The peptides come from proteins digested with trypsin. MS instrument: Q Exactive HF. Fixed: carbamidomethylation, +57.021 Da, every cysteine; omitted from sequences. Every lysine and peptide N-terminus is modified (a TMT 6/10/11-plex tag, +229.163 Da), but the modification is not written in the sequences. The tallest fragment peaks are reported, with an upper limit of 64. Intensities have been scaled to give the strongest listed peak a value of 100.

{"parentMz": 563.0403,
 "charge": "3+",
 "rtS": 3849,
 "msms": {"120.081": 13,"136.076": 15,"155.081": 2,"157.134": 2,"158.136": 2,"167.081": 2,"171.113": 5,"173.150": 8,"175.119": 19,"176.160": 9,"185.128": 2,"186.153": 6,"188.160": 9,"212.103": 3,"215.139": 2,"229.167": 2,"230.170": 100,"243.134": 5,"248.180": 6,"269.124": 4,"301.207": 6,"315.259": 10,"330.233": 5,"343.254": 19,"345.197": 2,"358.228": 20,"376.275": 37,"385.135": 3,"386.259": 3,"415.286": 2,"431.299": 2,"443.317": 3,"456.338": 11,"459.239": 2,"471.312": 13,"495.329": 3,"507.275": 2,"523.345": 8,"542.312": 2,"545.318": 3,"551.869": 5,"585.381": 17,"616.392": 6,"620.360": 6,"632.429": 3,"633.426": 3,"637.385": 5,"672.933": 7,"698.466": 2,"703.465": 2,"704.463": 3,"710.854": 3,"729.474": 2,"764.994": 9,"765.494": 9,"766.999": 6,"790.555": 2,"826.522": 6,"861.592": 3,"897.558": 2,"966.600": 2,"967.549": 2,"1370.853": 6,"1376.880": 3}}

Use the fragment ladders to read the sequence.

Converting the precursor at m/z 563.0403 (3+) to neutral mass gives 1686.099 Da.

The y-ion series, read from the C-terminus, with a start of 19.018 (water plus a proton):
y1 376.275: +357.257 = K(+229.16)
y3 790.555: +414.280 = a gap that fits G + K(+229.16) (order open)
y4 861.592: +71.037 = A
Final y -> MH+: 825.51 = a gap (residues unknown)

Reading the b ions from the N-terminus, with a proton (1.007) as the start:
b1 343.254: +342.247 = L/I with the terminal +229.16
b2 456.338: +113.084 = L/I
b3 585.381: +129.043 = E
b4 698.466: +113.085 = L/I
b5 826.522: +128.056 = Q
b6 897.558: +71.036 = A
From the last b ion up to MH+ less water: 771.54 = a gap (residues unknown)

Sequence with mass gaps: LLELQA<gap 414.280>K. Any L could be I.

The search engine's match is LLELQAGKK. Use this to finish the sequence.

GK(+229.16) weighs 414.279, for the gap of 414.280.
The whole peptide comes to 1686.101 Da, against 1686.099 measured.

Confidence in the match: confident
Fragment matches: cleaved tag = 230.17, y(1)+ = 376.28, b(1)+ = 343.25, b(3)+ = 585.38, b(2)+ = 456.34, a(1)+ = 315.26, y(8)++ = 672.93, b(5)+ = 826.52, y(7)++ = 616.39, y(6)++ = 551.87, y(4)+ = 861.59, y(5)++ = 495.33, y(4)++ = 431.30, y(3)+ = 790.56, b(4)+ = 698.47, b(6)+ = 897.56